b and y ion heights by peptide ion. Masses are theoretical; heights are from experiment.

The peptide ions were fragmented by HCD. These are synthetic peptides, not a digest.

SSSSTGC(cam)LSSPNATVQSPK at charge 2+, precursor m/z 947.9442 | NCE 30
```
147.113 4 "y1"
175.071 8 "b2"
244.166 29 "y2"
262.103 2 "b3"
331.198 35 "y3"
450.183 4 "b5"
459.256 28 "y4"
507.205 3 "b6"
558.325 19 "y5"
659.372 17 "y6"
667.235 5 "b7"
730.409 8 "y7"
780.319 5 "b8"
844.452 4 "y8"
867.351 3 "b9"
904.428 3 "y18(2+)"
941.505 100 "y9"
954.383 2 "b10"
1028.537 57 "y10"
1115.569 91 "y11"
1228.653 35 "y12"
1388.684 14 "y13"
1445.705 26 "y14"
1546.753 5 "y15"
```

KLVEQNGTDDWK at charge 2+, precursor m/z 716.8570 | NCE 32
```
147.113 37 "y1"
242.186 21 "b2"
333.192 100 "y2"
341.255 19 "b3"
448.219 21 "y3"
470.297 9 "b4"
482.212 3 "y8(2+)"
563.246 9 "y4"
598.356 6 "b5"
664.294 5 "y5"
712.399 6 "b6"
721.315 25 "y6"
769.420 3 "b7"
835.358 27 "y7"
963.417 14 "y8"
985.495 13 "b9"
1092.459 45 "y9"
1100.522 66 "b10"
1191.528 62 "y10"
1286.601 8 "b11"
1304.612 27 "y11"
```

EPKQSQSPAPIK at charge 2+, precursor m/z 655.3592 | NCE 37
```
147.113 47 "y1"
227.103 1 "b2"
260.197 14 "y2"
355.198 2 "b3"
357.250 100 "y3"
428.287 12 "y4"
478.264 1 "y9(2+)"
483.256 4 "b4"
525.340 39 "y5"
542.311 11 "y10(2+)"
590.838 7 "y11(2+)"
612.372 24 "y6"
740.430 7 "y7"
785.379 2 "b7"
827.462 52 "y8"
953.469 4 "b9"
955.521 24 "y9"
1083.616 12 "y10"
```

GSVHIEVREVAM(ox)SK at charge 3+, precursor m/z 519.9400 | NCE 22
```
145.061 2 "b2"
147.113 3 "y1"
234.145 3 "y2"
244.129 2 "b3"
381.188 18 "b4"
418.718 3 "y7(2+)"
439.746 4 "b8(2+)"
452.217 4 "y4"
468.253 100 "y8(2+)"
494.272 9 "b5"
504.267 6 "b9(2+)"
532.774 28 "y9(2+)"
551.286 2 "y5"
553.801 4 "b10(2+)"
589.316 64 "y10(2+)"
589.320 64 "b11(2+)"
623.315 38 "b6"
657.845 76 "y11(2+)"
662.838 9 "b12(2+)"
680.328 8 "y6"
706.354 7 "b13(2+)"
707.380 14 "y12(2+)"
```

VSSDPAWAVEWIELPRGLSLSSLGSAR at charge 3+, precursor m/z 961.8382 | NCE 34
```
175.119 14 "y1"
187.108 31 "b2"
246.156 2 "y2"
274.140 1 "b3"
333.188 2 "y3"
389.167 18 "b4"
390.210 2 "y4"
486.219 7 "b5"
503.294 2 "y5"
557.257 14 "b6"
590.326 2 "y6"
602.344 1 "y12(2+)"
650.870 21 "y13(2+)"
677.358 2 "y7"
707.412 29 "y14(2+)"
743.336 8 "b7"
771.934 16 "y15(2+)"
790.442 2 "y8"
814.373 6 "b8"
828.476 18 "y16(2+)"
877.474 3 "y9"
913.441 1 "b9"
921.515 41 "y17(2+)"
986.037 47 "y18(2+)"
990.558 1 "y10"
1035.571 60 "y19(2+)"
1047.579 6 "y11"
1071.089 100 "y20(2+)"
1164.129 49 "y21(2+)"
1199.647 21 "y22(2+)"
1248.174 60 "y23(2+)"
1300.733 1 "y13"
1305.687 4 "y24(2+)"
1349.203 6 "y25(2+)"
1392.719 5 "y26(2+)"
1413.817 1 "y14"
```

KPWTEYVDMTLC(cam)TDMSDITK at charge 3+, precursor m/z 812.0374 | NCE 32
```
147.113 18 "y1"
226.155 12 "b2"
248.160 35 "y2"
361.245 14 "y3"
412.234 8 "b3"
476.271 15 "y4"
510.245 9 "b8(2+)"
513.282 6 "b4"
535.728 9 "y9(2+)"
563.304 22 "y5"
592.270 5 "y10(2+)"
626.289 10 "b10(2+)"
642.325 20 "b5"
694.344 36 "y6"
805.388 37 "b6"
809.371 46 "y7"
904.456 37 "b7"
910.419 72 "y8"
961.415 8 "y16(2+)"
1019.483 66 "b8"
1070.449 100 "y9"
1150.524 23 "b9"
1183.533 21 "y10"
1251.571 34 "b10"
1284.581 10 "y11"
1364.656 11 "b11"
```

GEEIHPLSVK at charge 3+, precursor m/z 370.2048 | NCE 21
```
147.113 15 "y1"
187.071 45 "b2"
272.179 12 "y5(2+)"
340.708 46 "y6(2+)"
397.250 30 "y7(2+)"
461.771 100 "y8(2+)"
526.293 11 "y9(2+)"
543.350 40 "y5"
566.257 6 "b5"
680.409 6 "y6"
```

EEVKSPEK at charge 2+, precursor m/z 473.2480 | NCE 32
```
147.113 100 "y1"
259.092 43 "b2"
373.208 46 "y3"
460.240 86 "y4"
588.335 42 "y5"
687.404 59 "y6"
```

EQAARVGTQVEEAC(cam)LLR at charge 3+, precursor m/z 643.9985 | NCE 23
```
175.119 16 "y1"
258.108 15 "b2"
281.163 2 "y4(2+)"
288.203 15 "y2"
316.681 7 "y5(2+)"
329.146 4 "b3"
381.202 5 "y6(2+)"
401.287 13 "y3"
407.214 1 "b8(2+)"
445.724 15 "y7(2+)"
471.244 16 "b9(2+)"
495.258 16 "y8(2+)"
520.778 14 "b10(2+)"
556.284 2 "b5"
559.287 6 "y9(2+)"
561.318 36 "y4"
585.299 9 "b11(2+)"
609.811 3 "y10(2+)"
632.355 59 "y5"
638.322 44 "y11(2+)"
649.820 6 "b12(2+)"
685.339 4 "b13(2+)"
687.856 6 "y12(2+)"
761.397 71 "y6"
765.354 2 "b14(2+)"
765.906 11 "y13(2+)"
801.425 27 "y14(2+)"
813.421 5 "b8"
821.896 1 "b15(2+)"
836.944 94 "y15(2+)"
890.440 100 "y7"
941.480 9 "b9"
989.508 33 "y8"
1040.548 5 "b10"
1117.567 2 "y9"
1169.591 1 "b11"
```

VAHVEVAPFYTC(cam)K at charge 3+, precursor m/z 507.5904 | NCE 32
```
147.113 9 "y1"
171.113 1 "b2"
268.645 5 "b5(2+)"
286.131 2 "y4(2+)"
307.143 34 "y2"
308.172 37 "b3"
353.698 3 "b7(2+)"
402.224 2 "b8(2+)"
407.240 18 "b4"
408.191 100 "y3"
408.191 100 "y6(2+)"
443.710 1 "y7(2+)"
536.283 75 "b5"
571.254 62 "y4"
635.351 56 "b6"
706.388 50 "b7"
718.323 53 "y5"
815.376 58 "y6"
886.413 1 "y7"
```